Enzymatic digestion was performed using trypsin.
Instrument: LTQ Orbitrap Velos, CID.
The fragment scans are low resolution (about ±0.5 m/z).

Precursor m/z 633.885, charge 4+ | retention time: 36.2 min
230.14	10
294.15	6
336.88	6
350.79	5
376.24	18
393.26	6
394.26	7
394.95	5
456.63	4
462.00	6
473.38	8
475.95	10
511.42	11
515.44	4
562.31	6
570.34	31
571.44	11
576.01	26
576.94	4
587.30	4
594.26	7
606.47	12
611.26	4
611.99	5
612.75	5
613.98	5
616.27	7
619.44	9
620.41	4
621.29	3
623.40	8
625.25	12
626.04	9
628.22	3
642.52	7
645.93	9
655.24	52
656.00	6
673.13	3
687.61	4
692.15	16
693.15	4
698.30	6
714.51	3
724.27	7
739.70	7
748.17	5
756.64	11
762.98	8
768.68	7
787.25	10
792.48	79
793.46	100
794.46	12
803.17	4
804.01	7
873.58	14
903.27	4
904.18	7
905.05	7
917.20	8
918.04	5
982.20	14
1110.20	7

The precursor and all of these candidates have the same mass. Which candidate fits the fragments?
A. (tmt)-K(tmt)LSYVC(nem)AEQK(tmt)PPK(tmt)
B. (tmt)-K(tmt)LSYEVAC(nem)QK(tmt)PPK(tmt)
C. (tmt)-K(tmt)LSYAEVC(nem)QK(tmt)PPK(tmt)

Option C, (tmt)-K(tmt)LSYAEVC(nem)QK(tmt)PPK(tmt). Matched b and y ions by option: 18 for A, 19 for B and 24 for C.

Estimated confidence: very high
Annotated peaks:
y1	376.24
y2	473.38
b4^2	475.95
b5^2	511.42
y3	570.34
y3+i	571.44
b6^2	576.01
b1	587.30
b7^2	625.25
y6^2	642.52
b10^3	655.24
y7^2	692.15
y8^2	756.64
y10^2	873.58
y11^2	917.20
b10^2	982.20